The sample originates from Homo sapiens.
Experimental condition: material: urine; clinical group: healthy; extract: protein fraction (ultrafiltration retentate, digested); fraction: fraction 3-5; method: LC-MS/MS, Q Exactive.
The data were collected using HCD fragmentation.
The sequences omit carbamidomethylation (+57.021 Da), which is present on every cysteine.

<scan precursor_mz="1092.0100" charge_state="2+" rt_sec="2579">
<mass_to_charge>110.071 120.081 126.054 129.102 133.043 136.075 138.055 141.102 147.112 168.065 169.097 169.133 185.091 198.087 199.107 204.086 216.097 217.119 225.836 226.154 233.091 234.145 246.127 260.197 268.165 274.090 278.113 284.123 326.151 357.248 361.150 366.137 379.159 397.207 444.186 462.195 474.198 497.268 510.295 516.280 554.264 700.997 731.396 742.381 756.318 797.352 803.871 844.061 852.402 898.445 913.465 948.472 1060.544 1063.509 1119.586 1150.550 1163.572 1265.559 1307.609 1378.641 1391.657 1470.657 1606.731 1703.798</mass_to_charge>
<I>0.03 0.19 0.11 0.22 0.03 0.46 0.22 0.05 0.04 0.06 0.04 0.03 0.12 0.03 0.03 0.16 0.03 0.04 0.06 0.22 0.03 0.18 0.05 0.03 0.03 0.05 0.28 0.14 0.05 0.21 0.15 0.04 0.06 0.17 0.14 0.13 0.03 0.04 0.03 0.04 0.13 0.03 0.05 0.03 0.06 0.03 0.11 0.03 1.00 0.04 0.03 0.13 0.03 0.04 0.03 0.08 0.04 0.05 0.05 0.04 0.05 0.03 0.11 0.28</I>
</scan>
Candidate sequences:
1. YNTTPPMLDSDGSFFLYSK (prob. 0.90)
Mods: none | Molecular formula: C100H143N21O32S | Share of listed intensity explained: 62% | Cleavages seen: 13 of 18 | Source protein: Immunoglobulin heavy constant gamma 3 (IGHG3, P01860) | Position in protein: 321-339 | Observed mass: 2182.005 Da
Labelled peaks: y1 147.112; y2 234.145; y3 397.207; y4 510.295; y8 948.472; y9 1063.509; y10 1150.550; y11 1265.559; y12 1378.641; y14 1606.731; y14++ 803.871; y15 1703.798; y15++ 852.402; b2 278.113; b3 379.159; y1-H2O 129.102; y2-NH3 217.119; b3-H2O 361.150; b4-H2O 462.195; int(NT-H2O) 198.087; int(TP) 199.107; int(NT) 216.097; int(PPM) 326.151; int(PPMLD) 554.264; imm(F) 120.081; imm(Y) 136.075